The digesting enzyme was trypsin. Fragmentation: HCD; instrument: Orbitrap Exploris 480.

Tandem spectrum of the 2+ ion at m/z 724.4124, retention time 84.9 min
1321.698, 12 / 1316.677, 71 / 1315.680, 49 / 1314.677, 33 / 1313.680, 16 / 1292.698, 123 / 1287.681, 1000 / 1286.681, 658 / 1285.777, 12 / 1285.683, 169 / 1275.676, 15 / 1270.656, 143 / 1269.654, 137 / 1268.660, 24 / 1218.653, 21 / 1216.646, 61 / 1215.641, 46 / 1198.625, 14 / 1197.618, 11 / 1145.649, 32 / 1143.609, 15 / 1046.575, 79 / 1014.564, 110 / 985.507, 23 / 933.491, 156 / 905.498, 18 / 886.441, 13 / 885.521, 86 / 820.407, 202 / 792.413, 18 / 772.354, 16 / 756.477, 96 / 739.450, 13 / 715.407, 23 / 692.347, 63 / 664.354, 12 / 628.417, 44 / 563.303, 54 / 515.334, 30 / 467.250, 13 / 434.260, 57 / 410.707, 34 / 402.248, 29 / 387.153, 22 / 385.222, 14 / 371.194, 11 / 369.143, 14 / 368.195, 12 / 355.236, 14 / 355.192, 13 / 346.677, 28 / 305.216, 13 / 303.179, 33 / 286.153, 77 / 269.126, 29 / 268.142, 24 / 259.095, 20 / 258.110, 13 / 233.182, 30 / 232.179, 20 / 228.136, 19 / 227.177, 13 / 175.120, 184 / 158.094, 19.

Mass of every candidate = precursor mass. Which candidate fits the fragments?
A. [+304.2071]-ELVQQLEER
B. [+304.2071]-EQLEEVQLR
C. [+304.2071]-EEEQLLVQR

Option C.

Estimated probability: 99%
Ion assignments:
175.120,y1
303.179,y2
402.248,y3
515.334,y4
628.417,y5
756.477,y6
885.521,y7
1014.564,y8
434.260,b1
563.303,b2
692.347,b3
820.407,b4
933.491,b5
1046.575,b6
1145.649,b7
158.094,y1-NH3
286.153,y2-NH3
385.222,y3-NH3
739.450,y6-NH3
664.354,a3
792.413,a4
905.498,a5
715.407,p-H2O^2
355.236,internal-QLL
369.143,internal-EEQ-H2O
371.194,internal-EQL
387.153,internal-EEQ
305.216,whole tag